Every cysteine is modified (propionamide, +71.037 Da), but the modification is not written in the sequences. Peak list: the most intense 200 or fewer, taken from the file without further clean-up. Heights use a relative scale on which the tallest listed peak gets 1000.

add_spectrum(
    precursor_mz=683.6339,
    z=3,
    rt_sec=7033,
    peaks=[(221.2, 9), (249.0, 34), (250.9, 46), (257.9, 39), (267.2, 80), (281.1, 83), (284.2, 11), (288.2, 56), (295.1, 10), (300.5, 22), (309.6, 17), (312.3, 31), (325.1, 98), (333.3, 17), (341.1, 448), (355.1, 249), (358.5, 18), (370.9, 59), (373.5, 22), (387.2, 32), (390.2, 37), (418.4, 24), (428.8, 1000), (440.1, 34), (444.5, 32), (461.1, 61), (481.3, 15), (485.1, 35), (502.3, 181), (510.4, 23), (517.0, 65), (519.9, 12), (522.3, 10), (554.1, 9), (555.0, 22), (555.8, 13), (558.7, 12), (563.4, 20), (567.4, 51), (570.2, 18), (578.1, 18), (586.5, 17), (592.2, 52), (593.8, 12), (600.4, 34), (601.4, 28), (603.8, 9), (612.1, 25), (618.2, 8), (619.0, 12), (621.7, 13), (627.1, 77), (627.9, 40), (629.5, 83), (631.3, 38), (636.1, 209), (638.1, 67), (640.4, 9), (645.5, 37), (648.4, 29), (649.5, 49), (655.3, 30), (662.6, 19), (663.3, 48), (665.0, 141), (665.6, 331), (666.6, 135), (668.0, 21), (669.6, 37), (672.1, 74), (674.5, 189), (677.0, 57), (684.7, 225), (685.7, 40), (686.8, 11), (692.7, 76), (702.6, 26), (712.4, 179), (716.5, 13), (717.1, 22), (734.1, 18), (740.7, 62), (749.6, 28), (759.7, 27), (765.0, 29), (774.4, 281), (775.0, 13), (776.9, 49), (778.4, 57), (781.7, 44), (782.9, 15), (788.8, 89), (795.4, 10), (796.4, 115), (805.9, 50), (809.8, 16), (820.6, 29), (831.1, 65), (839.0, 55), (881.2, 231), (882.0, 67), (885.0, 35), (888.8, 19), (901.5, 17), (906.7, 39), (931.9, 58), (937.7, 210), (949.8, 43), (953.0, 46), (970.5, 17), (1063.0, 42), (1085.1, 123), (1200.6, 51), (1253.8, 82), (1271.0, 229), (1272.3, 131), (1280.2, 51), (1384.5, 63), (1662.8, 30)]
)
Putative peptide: M(ox)WNYESEEDALYDVLR
Assignment confidence: confident, 98%
Lower-ranked matches: none
Theoretical neutral mass: 2047.8833 Da | Precursor error: -1.7 ppm | Explained intensity: 20% | Bond coverage: 7 of 15 | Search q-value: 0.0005 | Protein match: Glu/Leu/Phe/Val dehydrogenase (CPZ25_019405, A0A4P9CF56) | Protein positions: 45-60 | Species: Eubacterium maltosivorans | Measured neutral mass: 2047.880 Da
Identified fragments: 502.3 is y4; 600.4 is b9²⁺; 636.1 is b10²⁺; 665.0 is y5; 774.4 is b12²⁺; 881.2 is b14²⁺; 937.7 is b15²⁺; 1085.1 is b8; 1271.0 is b10

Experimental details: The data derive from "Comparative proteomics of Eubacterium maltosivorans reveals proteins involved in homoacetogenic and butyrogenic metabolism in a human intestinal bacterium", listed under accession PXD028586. Species: Eubacterium maltosivorans. Experimental condition: material: cells; time: late exponential phase. The protease used was trypsin. Note that the data were acquired on LTQ Orbitrap with CID fragmentation. Expect fragment mass errors of up to 0.5 m/z.